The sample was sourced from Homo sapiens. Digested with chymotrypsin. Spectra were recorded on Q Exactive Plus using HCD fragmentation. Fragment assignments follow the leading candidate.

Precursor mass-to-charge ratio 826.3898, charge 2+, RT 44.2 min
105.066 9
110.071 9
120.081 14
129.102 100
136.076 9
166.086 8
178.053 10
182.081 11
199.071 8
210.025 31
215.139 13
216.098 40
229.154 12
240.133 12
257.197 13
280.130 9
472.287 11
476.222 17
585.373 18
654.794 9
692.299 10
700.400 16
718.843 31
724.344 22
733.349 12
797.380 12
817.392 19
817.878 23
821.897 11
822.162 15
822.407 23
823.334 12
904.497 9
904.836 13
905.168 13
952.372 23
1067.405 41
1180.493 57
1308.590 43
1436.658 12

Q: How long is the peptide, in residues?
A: The peptide is 13 residues long.

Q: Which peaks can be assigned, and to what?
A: y3 (476.222), y5 (692.299), y6 (823.334), y7 (952.372), y8 (1067.405), y9 (1180.493), y10 (1308.590), y10 2+ (654.794), y11 (1436.658), y11 2+ (718.843), b2 (216.098), b4 (472.287), b5 (585.373), b6 (700.400), b12 2+ (724.344), b2-NH3 (199.071), prec-H2O 2+ (817.392), prec-NH3 2+ (817.878), int(KK) (257.197)

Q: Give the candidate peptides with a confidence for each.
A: SQKKLDEMTDRDW [0.99]

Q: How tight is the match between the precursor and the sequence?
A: Using the theoretical m/z of 826.3909, one obtains an error of -1.3 ppm.

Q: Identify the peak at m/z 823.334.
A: It is y6 at m/z 823.334: the last 6 residues (MTDRDW), charge 1+.

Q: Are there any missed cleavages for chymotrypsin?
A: The count is 1, after L5.